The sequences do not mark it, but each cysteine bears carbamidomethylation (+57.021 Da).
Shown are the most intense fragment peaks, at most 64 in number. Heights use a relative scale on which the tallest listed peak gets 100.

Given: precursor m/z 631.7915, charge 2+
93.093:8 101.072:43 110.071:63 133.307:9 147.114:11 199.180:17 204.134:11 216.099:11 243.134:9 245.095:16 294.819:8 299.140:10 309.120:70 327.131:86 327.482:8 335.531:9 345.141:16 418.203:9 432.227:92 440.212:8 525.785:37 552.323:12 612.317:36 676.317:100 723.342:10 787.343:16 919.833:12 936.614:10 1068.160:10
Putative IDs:
  ESQLEPM[Oxidation]PMGK (confidence 0.98)
PTMs: oxidation on M7; Chemical formula: C52H87N13O19S2; Calculated monoisotopic mass: 1261.5683 Da; Precursor error: +0.1 ppm; Matched intensity: 60%; Observed mass: 1261.568 Da
Annotated peaks:
93.093 8 ?
101.072 43 imm(Q)
110.071 63 ?
133.307 9 ?
147.114 11 y1
199.180 17 ?
204.134 11 y2
216.099 11 int. SQ
243.134 9 int. LE
245.095 16 int. PM[Oxidation]
294.819 8 ?
299.140 10 ?
309.120 70 ?
327.131 86 b3-H2O
327.482 8 ?
335.531 9 ?
345.141 16 b3
418.203 9 ?
432.227 92 y4
440.212 8 b4-H2O
525.785 37 ?
552.323 12 ?
612.317 36 y6-CH4SO
676.317 100 y6
723.342 10 ?
787.343 16 y7-H2O
919.833 12 ?
936.614 10 ?
1068.160 10 ?

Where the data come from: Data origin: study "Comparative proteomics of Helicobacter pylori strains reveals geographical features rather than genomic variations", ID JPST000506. Recorded for this sample: organism: Helicobacter pylori. Digestion: trypsin.